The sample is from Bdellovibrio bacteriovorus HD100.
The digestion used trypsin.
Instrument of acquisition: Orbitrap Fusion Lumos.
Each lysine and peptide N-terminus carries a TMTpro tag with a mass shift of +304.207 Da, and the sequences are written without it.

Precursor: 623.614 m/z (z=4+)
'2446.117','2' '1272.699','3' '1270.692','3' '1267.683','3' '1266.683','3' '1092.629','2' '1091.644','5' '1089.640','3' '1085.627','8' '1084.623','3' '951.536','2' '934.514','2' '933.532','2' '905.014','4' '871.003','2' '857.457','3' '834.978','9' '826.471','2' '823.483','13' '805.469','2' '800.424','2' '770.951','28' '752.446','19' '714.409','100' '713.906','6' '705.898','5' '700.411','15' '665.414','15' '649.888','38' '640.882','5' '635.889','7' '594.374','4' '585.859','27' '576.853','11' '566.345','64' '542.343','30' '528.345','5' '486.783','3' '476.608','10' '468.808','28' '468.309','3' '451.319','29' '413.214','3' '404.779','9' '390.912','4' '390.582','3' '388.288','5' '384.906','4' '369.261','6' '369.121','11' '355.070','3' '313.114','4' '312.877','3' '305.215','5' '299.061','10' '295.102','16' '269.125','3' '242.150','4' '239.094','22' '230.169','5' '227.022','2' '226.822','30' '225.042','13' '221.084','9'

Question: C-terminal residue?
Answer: K, that is, lysine.

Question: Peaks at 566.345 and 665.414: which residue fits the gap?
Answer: They sit 99.069 apart, and that matches valine (V) (residue mass 99.068).

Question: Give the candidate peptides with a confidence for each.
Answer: KAQFSQELQASVDK
Posterior probability: 99%

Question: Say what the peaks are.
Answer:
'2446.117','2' [none] '1272.699','3' [none] '1270.692','3' [none] '1267.683','3' [none] '1266.683','3' [none] '1092.629','2' [none] '1091.644','5' [none] '1089.640','3' [none] '1085.627','8' [none] '1084.623','3' [none] '951.536','2' [y6+] '934.514','2' [y6-NH3+] '933.532','2' [y6-H2O+] '905.014','4' [b11-H2O++] '871.003','2' [none] '857.457','3' [none] '834.978','9' [b9++] '826.471','2' [b9-NH3++] '823.483','13' [y5+] '805.469','2' [y5-H2O+] '800.424','2' [none] '770.951','28' [b8++] '752.446','19' [y4+] '714.409','100' [b7++] '713.906','6' [none] '705.898','5' [b7-NH3++] '700.411','15' [none] '665.414','15' [y3+] '649.888','38' [b6++] '640.882','5' [b6-H2O++] '635.889','7' [none] '594.374','4' [none] '585.859','27' [b5++] '576.853','11' [b5-H2O++] '566.345','64' [y2+] '542.343','30' [b4++] '528.345','5' [none] '486.783','3' [none] '476.608','10' [none] '468.808','28' [b3++] '468.309','3' [none] '451.319','29' [y1+] '413.214','3' [none] '404.779','9' [b2++] '390.912','4' [none] '390.582','3' [none] '388.288','5' [none] '384.906','4' [none] '369.261','6' [b1++] '369.121','11' [none] '355.070','3' [none] '313.114','4' [none] '312.877','3' [none] '305.215','5' [cleaved tag] '299.061','10' [none] '295.102','16' [none] '269.125','3' [none] '242.150','4' [LQ internal] '239.094','22' [none] '230.169','5' [none] '227.022','2' [none] '226.822','30' [none] '225.042','13' [none] '221.084','9' [none]

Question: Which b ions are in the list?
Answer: b1, b2, b3, b4, b5, b6, b7, b8 and b9.